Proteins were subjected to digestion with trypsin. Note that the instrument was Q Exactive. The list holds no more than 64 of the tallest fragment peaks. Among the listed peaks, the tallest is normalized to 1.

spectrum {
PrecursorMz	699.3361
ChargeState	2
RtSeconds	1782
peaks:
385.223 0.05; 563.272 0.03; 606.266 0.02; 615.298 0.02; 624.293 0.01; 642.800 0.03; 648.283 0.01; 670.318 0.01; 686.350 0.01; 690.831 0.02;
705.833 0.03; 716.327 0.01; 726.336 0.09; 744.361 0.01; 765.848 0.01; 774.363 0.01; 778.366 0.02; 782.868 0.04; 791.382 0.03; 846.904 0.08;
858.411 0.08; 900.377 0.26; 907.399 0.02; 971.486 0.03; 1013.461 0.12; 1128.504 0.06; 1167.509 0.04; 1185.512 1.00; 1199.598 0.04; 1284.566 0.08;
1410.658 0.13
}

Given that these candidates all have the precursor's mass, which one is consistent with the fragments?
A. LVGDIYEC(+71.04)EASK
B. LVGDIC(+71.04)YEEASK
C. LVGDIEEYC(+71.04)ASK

B, LVGDIC(+71.04)YEEASK.

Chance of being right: 90%
Labelled peaks: 563.27 is y5 | 726.34 is y6 | 900.38 is y7 | 1013.46 is y8 | 1128.50 is y9 | 1185.51 is y10 | 1284.57 is y11 | 642.80 is y11²⁺ | 1167.51 is y10-H2O | 690.83 is p-NH3²⁺